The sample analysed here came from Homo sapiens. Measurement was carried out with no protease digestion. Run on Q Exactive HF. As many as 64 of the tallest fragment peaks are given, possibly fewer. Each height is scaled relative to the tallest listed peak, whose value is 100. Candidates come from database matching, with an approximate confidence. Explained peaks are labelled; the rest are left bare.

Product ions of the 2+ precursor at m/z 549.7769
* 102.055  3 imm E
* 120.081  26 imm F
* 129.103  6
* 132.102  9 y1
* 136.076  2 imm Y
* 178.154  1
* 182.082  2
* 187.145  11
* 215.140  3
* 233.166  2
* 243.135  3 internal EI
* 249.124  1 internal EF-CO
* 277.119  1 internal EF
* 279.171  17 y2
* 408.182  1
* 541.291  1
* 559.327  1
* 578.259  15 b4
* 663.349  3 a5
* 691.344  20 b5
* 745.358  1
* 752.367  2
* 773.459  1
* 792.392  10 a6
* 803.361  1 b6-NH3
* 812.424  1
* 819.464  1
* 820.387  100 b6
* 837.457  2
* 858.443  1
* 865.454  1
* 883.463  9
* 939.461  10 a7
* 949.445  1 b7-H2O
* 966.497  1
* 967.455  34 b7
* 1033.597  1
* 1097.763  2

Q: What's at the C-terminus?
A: Leucine or isoleucine (L/I)

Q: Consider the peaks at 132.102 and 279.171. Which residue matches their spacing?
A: With a residue mass of 147.068, phenylalanine (F) matches the gap of 147.069.

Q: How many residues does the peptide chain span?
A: 8 residues.

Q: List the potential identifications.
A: REYEIEFI, probability 0.98
Apparently also in the isolation window: TLAKYLM[Oxidation]EL (2+, m/z 549.30): 215.140: b2 | 408.182: y3 | 812.424: y6 | 837.457: b7 | 883.463: y7 | 966.497: b8